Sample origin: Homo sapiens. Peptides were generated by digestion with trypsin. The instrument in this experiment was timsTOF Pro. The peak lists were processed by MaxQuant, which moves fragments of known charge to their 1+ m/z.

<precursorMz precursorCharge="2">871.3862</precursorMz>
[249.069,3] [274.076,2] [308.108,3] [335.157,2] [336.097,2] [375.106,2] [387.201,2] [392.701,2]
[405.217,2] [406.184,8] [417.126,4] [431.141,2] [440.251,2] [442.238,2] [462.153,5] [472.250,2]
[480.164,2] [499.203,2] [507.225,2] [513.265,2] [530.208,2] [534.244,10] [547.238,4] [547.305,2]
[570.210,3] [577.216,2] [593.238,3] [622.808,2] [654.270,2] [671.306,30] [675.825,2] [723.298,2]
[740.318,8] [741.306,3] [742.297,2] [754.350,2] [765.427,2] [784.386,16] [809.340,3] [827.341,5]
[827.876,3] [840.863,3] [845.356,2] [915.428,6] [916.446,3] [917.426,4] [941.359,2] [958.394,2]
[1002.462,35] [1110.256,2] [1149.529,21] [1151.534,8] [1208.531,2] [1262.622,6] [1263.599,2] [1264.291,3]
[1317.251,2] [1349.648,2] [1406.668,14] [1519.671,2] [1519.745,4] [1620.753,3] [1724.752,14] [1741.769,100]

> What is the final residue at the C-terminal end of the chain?
The residue is arginine (R).

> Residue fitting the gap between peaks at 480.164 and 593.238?
gap=113.074; residue=leucine or isoleucine (L/I); residue mass=113.084

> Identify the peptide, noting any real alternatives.
C(cys)LGSLFSMLHQAC(cam)R
Confidence: 90%

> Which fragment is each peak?
1741.769 precursor+ | 1002.462 y(8)+ | 671.306 y(5)+ | 1149.529 y(9)+ | 784.386 y(6)+ | 1406.668 y(12)+ | 534.244 y(4)+ | 406.184 y(3)+ | 740.318 b(6)+ | 915.428 y(7)+ | 1262.622 y(10)+ | 462.153 b(4)-H2O+ | 827.341 b(7)+ | 1519.745 y(13)+ | 593.238 b(5)+ | 809.340 b(7)-H2O+ | 308.108 a(2)+ | 480.164 b(4)+ | 622.808 y(10)-H2O++ | 1208.531 b(10)+ | 654.270 y(5)-NH3+ | 958.394 b(8)+ | 1349.648 y(11)+

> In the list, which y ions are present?
y3, y4, y5, y6, y7, y8, y9, y10, y11, y12 and y13.

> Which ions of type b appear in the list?
b4, b5, b6, b7, b8 and b10.

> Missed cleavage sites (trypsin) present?
None present.

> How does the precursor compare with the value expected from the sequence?
The calculated value is m/z 871.3857, and the resulting error is +0.6 ppm.